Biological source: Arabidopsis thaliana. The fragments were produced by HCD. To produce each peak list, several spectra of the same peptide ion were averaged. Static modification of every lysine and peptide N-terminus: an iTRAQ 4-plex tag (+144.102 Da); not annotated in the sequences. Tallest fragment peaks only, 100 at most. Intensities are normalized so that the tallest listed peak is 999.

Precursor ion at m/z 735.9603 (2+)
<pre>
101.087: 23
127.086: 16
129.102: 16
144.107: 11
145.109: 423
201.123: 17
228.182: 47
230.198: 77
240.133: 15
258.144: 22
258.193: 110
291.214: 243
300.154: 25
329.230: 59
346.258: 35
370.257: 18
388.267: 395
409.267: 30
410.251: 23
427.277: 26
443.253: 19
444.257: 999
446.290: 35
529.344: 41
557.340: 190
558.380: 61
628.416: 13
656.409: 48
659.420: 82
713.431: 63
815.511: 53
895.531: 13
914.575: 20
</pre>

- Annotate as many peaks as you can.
  291.214 -> y1 +K, 388.267 -> y2 +P, 659.420 -> y5 +TLG, 815.511 -> y7 +GV, 914.575 -> y8 +V, 258.193 -> b1 +L, 329.230 -> b2 +A, 444.257 -> b3 +D, 557.340 -> b4 +L, 656.409 -> b5 +V, 713.431 -> b6 +G, 370.257 -> y2-H2O, 427.277 -> y3-H2O, 895.531 -> b8-H2O, 230.198 -> a1, 529.344 -> a4, 628.416 -> a5, 201.123 -> int VT, 240.133 -> int GVT-H2O, 258.144 -> int GVT, 300.154 -> int ADL, 145.109 -> cleaved tag

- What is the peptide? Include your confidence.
  LADLVGVTLGPK, very strong